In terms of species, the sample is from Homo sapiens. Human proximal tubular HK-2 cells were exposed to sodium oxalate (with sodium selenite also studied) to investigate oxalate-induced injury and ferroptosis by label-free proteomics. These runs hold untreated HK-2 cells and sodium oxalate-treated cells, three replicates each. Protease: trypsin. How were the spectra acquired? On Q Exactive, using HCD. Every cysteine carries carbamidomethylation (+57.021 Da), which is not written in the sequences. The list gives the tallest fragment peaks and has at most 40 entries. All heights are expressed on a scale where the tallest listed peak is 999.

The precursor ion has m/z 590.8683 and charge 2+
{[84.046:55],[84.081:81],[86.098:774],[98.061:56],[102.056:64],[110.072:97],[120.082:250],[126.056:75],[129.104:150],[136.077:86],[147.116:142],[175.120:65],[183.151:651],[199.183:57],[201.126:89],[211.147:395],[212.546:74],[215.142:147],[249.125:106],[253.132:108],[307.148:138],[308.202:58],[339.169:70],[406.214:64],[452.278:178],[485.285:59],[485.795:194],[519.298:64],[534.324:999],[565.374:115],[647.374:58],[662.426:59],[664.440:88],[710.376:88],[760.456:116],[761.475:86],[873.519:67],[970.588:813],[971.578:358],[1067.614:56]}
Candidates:
1. LPPLLQIVCK, 99%
Modifications: only the fixed ones; Molecular formula: C55H97N13O13S; Monoisotopic mass: 1179.7050 Da; Mass error: +14.5 ppm; Bonds covered: 9 of 9; Organism: Homo sapiens
Assignments: Q-NH3 immonium = 84.046 | K-NH3 immonium = 84.081 | L/I immonium = 86.098 | y_1-H2O = 129.104 | y_1 = 147.116 | a_2 = 183.151 | b_2 = 211.147 | y_2 = 307.148 | b_3 = 308.202 | y_3 = 406.214 | y_8++ = 485.795 | y_4 = 519.298 | y_9++ = 534.324 | int PLLQI = 565.374 | y_5 = 647.374 | b_6 = 662.426 | y_6 = 760.456 | y_7 = 873.519 | y_8 = 970.588 | y_9 = 1067.614